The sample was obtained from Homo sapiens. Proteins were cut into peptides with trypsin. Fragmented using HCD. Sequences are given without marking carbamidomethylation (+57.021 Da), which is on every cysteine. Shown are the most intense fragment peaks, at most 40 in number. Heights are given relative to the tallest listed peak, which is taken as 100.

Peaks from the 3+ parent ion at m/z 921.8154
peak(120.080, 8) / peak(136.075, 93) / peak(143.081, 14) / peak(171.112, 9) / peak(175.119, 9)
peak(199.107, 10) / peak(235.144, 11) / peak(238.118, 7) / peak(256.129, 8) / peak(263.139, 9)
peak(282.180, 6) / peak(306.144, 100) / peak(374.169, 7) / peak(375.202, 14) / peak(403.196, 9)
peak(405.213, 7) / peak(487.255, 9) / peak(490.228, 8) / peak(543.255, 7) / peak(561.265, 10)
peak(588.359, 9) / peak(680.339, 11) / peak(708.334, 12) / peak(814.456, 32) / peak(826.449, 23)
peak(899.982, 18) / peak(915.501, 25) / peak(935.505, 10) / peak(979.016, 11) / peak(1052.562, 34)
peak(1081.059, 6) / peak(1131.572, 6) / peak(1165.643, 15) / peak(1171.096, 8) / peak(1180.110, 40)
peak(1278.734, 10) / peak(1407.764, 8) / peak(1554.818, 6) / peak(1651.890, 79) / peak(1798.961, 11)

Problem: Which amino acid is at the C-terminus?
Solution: R, arginine.

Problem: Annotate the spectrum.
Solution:
| m/z | ion |
|---|---|
| 175.12 | y1 +R |
| 588.36 | y4 +KWV |
| 814.46 | y6 +PE |
| 915.50 | y7 +T |
| 1052.56 | y8 +H |
| 1165.64 | y9 +L |
| 1278.73 | y10 +L |
| 1407.76 | y11 +E |
| 1651.89 | y13 +PF |
| 826.45 | y13 2+ |
| 1798.96 | y14 +F |
| 899.98 | y14 2+ |
| 935.51 | y15 2+ +A |
| 979.02 | y16 2+ +S |
| 1081.06 | y18 2+ +GF |
| 1180.11 | y20 2+ +PT |
| 143.08 | b1 +[+43.0058]-V |
| 306.14 | b2 +Y |
| 405.21 | b3 +V |
| 1171.10 | y20-H2O 2+ |
| 171.11 | internal-PT-CO |
| 199.11 | internal-PT |
| 235.14 | internal-YV-CO |
| 238.12 | internal-PTG-H2O |
| 256.13 | internal-PTG |
| 263.14 | internal-YV |
| 374.17 | internal-PFE |
| 403.20 | internal-PTGF |
| 487.26 | internal-PFEL |
| 490.23 | internal-PTGFS |
| 561.27 | internal-PTGFSA |
| 120.08 | Imm-F |
| 136.08 | Imm-Y |

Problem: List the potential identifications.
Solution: [+43.0058]-VYVPTGFSAFPFELLHTPEKWVR
Match probability: 0.99